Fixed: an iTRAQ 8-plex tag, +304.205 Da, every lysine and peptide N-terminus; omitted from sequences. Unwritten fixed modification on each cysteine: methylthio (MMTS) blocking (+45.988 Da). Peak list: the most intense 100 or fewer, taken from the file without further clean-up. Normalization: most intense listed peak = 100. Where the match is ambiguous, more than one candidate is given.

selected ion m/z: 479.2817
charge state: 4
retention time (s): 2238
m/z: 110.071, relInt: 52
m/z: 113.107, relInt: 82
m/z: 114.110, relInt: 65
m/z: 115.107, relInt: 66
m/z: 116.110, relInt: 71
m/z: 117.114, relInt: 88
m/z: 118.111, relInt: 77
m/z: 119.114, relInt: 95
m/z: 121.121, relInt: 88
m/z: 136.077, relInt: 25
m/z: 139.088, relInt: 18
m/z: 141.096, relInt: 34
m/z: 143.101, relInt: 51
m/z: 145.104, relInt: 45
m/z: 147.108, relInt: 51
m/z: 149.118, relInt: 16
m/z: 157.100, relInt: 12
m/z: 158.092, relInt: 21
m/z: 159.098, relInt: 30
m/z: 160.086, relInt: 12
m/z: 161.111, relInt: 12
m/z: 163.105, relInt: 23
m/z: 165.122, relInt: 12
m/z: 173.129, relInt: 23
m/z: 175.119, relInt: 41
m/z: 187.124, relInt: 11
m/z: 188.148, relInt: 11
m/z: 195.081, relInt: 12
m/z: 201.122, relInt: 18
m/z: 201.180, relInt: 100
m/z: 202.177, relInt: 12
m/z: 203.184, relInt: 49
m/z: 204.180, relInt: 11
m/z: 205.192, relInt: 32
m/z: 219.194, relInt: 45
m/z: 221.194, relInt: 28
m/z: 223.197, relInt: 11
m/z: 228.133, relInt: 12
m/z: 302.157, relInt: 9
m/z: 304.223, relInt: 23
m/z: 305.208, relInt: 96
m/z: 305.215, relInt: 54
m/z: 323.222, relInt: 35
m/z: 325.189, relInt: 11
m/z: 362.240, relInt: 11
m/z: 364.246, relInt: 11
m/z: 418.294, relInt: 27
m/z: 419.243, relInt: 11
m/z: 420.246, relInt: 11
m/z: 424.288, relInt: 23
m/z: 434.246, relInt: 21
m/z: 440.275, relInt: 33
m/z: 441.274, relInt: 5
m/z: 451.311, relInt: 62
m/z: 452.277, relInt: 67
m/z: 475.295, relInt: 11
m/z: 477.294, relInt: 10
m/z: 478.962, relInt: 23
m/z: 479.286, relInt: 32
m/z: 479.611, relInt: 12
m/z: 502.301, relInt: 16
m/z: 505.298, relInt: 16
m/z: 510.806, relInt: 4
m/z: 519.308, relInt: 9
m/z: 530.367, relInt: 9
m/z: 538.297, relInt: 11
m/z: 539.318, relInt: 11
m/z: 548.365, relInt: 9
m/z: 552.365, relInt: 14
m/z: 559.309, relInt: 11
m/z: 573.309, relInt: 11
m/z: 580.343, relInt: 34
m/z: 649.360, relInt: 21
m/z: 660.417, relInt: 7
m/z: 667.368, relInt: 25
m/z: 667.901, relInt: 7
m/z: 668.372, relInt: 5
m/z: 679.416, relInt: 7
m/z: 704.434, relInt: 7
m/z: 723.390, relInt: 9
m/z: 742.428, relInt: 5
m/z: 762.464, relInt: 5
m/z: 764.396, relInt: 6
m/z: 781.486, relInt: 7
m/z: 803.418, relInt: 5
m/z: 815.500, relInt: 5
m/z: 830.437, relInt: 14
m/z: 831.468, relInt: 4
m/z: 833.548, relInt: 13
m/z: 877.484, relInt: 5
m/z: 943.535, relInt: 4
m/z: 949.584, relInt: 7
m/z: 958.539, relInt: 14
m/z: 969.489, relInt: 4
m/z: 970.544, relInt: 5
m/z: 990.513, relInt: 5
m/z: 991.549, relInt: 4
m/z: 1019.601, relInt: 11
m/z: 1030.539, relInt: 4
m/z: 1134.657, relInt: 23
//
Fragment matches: 175.119: y1, 949.584: y5, 475.295: y5(2+), 510.806: y6(2+), 1134.657: y7, 667.901: y9(2+), 452.277: b1, 580.343: b2, 667.368: b3, 158.092: y1-NH3, 704.434: y3-NH3, 502.301: y6-NH3(2+), 559.309: y7-NH3(2+), 723.390: y10-NH3(2+), 649.360: b3-H2O, 877.484: b5-NH3, 424.288: a1, 305.215: intact tag, 113.107: tag reporter, 114.110: tag reporter, 115.107: tag reporter, 116.110: tag reporter, 117.114: tag reporter, 118.111: tag reporter, 119.114: tag reporter, 121.121: tag reporter, 668.372: b3 M+1
Putative IDs:
* FQSLNADINKR - 99%
PTMs: only the fixed ones
Theoretical neutral mass: 1913.0944 Da
Bonds covered: 7 of 10
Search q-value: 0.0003
Taxon: Homo sapiens
Observed mass: 1913.098 Da
Residues the ladder does not order: D7-K10

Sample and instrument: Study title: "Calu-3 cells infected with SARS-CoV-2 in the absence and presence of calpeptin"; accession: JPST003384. The sample derives from Homo sapiens. Experimental condition: strain: Calu-3; material: cells. Protein cleavage by trypsin. Spectrometer: TripleTOF 5600.